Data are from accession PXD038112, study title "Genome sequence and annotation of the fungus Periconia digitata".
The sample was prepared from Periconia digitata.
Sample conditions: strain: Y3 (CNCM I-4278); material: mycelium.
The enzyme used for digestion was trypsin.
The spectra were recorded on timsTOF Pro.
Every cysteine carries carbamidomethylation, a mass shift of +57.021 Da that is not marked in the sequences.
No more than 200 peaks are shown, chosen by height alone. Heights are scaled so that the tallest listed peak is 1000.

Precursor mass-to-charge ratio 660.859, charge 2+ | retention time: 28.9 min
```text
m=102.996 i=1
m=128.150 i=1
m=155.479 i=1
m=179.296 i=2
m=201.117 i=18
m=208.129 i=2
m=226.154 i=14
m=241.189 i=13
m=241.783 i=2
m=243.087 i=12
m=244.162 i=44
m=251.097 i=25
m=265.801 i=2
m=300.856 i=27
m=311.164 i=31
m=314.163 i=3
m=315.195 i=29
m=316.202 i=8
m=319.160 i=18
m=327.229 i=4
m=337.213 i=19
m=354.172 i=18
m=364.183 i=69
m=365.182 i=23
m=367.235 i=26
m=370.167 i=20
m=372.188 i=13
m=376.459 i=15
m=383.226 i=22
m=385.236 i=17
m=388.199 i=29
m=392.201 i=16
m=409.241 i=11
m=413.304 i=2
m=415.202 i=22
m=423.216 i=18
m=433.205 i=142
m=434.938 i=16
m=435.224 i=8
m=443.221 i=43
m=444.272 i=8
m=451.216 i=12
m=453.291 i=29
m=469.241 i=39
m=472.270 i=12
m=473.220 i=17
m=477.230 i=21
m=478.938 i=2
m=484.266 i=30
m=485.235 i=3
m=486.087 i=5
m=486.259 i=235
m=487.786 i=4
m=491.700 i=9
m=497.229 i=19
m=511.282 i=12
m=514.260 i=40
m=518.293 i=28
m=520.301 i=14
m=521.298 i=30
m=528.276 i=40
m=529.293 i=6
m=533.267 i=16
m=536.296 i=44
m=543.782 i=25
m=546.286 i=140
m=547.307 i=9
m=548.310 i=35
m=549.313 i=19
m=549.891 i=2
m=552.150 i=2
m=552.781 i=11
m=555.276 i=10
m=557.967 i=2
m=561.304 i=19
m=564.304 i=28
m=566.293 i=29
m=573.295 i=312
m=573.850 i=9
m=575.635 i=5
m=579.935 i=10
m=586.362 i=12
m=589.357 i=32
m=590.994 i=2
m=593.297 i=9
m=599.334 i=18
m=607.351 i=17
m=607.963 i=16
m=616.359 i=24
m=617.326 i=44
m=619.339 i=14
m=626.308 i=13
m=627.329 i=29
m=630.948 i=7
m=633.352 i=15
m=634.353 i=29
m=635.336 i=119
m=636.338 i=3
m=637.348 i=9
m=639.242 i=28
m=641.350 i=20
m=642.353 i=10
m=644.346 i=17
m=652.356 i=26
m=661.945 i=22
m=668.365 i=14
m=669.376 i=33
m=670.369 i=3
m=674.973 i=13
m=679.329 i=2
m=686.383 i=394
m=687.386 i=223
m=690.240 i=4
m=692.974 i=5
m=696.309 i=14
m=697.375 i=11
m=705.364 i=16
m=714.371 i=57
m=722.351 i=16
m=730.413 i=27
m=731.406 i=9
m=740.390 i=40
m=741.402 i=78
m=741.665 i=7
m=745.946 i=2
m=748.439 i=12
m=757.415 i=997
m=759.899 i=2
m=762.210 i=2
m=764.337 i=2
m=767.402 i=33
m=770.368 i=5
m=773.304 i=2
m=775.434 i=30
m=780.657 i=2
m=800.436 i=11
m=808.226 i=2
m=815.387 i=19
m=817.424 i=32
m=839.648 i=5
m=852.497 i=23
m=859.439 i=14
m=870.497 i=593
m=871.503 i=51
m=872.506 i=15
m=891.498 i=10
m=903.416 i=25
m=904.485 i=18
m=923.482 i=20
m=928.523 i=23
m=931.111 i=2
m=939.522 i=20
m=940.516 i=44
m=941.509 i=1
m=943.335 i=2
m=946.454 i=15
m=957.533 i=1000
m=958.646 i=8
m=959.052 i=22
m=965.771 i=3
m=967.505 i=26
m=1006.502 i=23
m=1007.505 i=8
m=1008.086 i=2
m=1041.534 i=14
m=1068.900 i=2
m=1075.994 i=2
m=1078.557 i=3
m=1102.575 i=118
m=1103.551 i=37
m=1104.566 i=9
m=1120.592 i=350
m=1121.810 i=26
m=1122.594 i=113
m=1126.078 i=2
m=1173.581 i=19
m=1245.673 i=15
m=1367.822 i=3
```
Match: SLYSLALSGNAPK (prob. 99%)
Modifications: none
Formula: C59H97N15O19
Intensity explained: 71%
Cleavages seen: 9 of 12
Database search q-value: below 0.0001
Source protein: Amino acid permease/ SLC12A domain-containing protein (PDIGIT_LOCUS14753, A0A9W4XRH4)
Position in protein: 353-365
Taxon: Periconia digitata
Measured neutral mass: 1319.703 Da
Residues the ladder does not order: S1-L2, G9-N10, P12-K13
Peak annotations: 957.53 is y10; 757.42 is y8; 870.50 is y9; 686.38 is y7; 1120.59 is y11; 573.30 is y6; 486.26 is y5; 687.39 is y7 M+1; 433.21 is b4-H2O; 546.29 is b5-H2O; 635.34 is b6; 1102.58 is y11-H2O; 364.18 is b3; 871.50 is y9 M+1; 244.16 is y2; 617.33 is b6-H2O; 940.52 is y10-NH3; 740.39 is y8-NH3; 469.24 is y5-NH3; 1103.55 is y11-NH3; 817.42 is b8-H2O; 315.20 is y3; 564.30 is b5; 730.41 is b7-H2O; 652.36 is prec-NH3++; 852.50 is y9-H2O; 1006.50 is b10; 939.52 is y10-H2O; 872.51 is y9 M+2; 668.37 is y7-H2O; 226.15 is y2-H2O; 372.19 is internal LSGN; 451.22 is b4; 555.28 is y6-H2O; 435.22 is internal YSLA; 1007.51 is b10 M+1; 636.34 is b6 M+1